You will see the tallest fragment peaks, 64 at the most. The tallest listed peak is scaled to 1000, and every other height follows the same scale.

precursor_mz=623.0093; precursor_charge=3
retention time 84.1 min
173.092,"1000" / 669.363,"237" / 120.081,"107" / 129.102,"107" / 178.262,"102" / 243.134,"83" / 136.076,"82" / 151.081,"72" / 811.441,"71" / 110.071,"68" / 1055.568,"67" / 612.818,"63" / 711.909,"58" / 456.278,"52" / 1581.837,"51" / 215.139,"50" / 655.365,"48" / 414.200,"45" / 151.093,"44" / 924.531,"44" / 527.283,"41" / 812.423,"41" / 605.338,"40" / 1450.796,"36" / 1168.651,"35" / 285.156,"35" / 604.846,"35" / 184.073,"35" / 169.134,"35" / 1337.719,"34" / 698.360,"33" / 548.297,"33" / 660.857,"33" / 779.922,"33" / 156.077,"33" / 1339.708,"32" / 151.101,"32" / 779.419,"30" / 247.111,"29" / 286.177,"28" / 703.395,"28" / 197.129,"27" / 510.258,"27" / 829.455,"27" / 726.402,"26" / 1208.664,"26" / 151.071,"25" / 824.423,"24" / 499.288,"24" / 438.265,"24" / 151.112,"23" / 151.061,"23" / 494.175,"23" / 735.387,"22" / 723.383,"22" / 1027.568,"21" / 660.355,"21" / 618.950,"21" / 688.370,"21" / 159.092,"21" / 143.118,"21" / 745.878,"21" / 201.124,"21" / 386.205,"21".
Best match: IENGIIQQVGRELMIPG
Confidence: 98%
Elemental formula: C81H139N23O25S | Precursor error: +1.5 ppm | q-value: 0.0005 | Protein: Dihydropyrimidinase-related protein 5 (DPYSL5, Q9BPU6) | Protein's organism: Homo sapiens | Observed mass: 1866.006 Da | Stretches of unproven order: I1-E2, N3-G4, I6-R11, P16-G17
Matched peaks:
y2	173.09
a2	215.14
b2	243.13
internal NGI	285.16
y3	286.18
a4	386.21
b4	414.20
a5	499.29
b5-NH3	510.26
b5	527.28
b11²⁺	604.85
b12-H2O²⁺	660.36
b12-NH3²⁺	660.86
b12²⁺	669.36
b11	1208.66
b12	1337.72
b13	1450.80
b14	1581.84

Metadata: Sample from Homo sapiens. Experimental condition: material: brain tumor tissue; clinical group: medulloblastoma; extract: HLA class II immunoprecipitation (Tü39 and L243). Sample preparation did not include digestion with a protease. Precursors were fragmented using HCD; instrument: Orbitrap Fusion Lumos.